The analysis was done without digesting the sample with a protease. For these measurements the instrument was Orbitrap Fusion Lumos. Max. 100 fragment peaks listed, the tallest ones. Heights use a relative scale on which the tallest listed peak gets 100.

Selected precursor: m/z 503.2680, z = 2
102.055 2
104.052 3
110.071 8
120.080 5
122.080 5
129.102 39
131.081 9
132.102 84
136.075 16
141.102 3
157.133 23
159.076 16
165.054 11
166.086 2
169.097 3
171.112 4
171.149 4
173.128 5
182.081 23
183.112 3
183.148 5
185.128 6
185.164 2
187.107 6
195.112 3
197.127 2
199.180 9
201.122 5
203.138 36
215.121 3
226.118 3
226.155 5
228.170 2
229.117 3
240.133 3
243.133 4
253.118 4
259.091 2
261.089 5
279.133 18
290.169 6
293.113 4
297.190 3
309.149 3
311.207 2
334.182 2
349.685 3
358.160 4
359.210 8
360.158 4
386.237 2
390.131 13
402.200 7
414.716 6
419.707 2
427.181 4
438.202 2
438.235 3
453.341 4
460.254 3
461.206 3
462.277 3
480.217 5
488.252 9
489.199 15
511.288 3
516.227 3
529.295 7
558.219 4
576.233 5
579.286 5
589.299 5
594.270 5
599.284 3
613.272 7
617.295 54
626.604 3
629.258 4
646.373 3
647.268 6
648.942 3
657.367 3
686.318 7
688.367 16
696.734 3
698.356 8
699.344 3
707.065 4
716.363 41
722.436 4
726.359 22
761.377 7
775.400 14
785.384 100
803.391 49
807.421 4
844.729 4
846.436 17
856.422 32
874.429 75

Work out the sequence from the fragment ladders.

Precursor neutral mass is 1004.521 Da (m/z 503.2680, charge state 2+).

The y series goes from the C-terminus, and its starting value is water plus a proton (19.018):
y1 132.102: +113.084 = L/I
y2 203.138: +71.036 = A
y3 290.169: +87.031 = S
Interval from the last y ion to the full peptide (MH+): 715.36 = an unresolved gap

b ions, from the N-terminus, starting at a proton (1.007):
b2 228.170: +227.163 = possibly K + V
b3 359.210: +131.040 = M
b4 488.252: +129.042 = E
b5 617.295: +129.043 = E
b6 716.363: +99.068 = V
b7 803.391: +87.028 = S
b8 874.429: +71.038 = A
Last b -> MH+ - H2O (whole peptide): 113.09 = L/I

These singly charged ions give only part of the sequence: [227.163]MEEVSAL. Each L may be isoleucine.

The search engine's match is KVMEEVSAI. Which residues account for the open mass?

KV weighs 227.163, for the gap of 227.163.
Calculated mass 1004.521 Da; observed 1004.521 Da.

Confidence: confident, 99%
Peak identities: 102.055 imm. E, 104.052 imm. M, 131.081 int(SA-CO), 132.102 y1, 159.076 int(SA), 169.097 int(VS-H2O), 185.128 y2-H2O, 187.107 int(VS), 201.122 int(EV-CO), 203.138 y2, 228.170 b2, 229.117 int(EV), 259.091 int(EE), 261.089 int(ME), 290.169 y3, 309.149 b5 2+, 358.160 int(EEV), 359.210 b3, 360.158 int(VME), 390.131 int(MEE), 402.200 b7 2+, 460.254 a4, 488.252 b4, 489.199 int(VMEE), 589.299 a5, 599.284 b5-H2O, 617.295 b5, 688.367 a6, 698.356 b6-H2O, 716.363 b6, 775.400 a7, 785.384 b7-H2O, 803.391 b7, 846.436 a8, 856.422 b8-H2O, 874.429 b8